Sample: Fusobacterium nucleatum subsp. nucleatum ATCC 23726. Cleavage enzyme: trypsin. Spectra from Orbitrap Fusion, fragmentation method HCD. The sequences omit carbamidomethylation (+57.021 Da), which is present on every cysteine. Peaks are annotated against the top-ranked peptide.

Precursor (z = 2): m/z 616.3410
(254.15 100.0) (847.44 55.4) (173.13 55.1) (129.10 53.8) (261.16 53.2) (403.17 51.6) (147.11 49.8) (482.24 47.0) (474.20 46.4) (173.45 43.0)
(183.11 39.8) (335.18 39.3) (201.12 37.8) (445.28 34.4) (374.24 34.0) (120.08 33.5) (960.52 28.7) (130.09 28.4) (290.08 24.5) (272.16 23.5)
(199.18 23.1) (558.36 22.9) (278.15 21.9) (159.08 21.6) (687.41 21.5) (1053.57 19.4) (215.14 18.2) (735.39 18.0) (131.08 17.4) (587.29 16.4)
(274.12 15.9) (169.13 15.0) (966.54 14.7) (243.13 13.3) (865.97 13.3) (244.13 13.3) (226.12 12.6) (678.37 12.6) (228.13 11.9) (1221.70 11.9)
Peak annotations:
mz,ion
129.10,y(1)-H2O
130.09,y(1)-NH3
131.08,a(2)
147.11,y(1)
159.08,b(2)
215.14,int(EL-CO)
228.13,int(IN)
243.13,int(EL)
244.13,y(2)-NH3
254.15,b(3)-H2O
261.16,y(2)
272.16,b(3)
274.12,int(LC)
290.08,int(CE)
374.24,y(3)
403.17,int(LCE)
445.28,y(4)
474.20,int(CELA)
558.36,y(5)
687.41,y(6)
847.44,y(7)
960.52,y(8)
Proposed peptides:
* ASILCELAINK 0.50
* ASILCELALNK 0.50
I/L variants: identical fragment masses.
Neutral mass: 1230.667 Da
Further peaks fit a co-eluting peptide: LSAAAIREPSLGPVFGMK (3+, m/z 615.34): b(2) 201.12, y(2) 278.15, y(3) 335.18, y(4) 482.24, y(6) 678.37, y(7) 735.39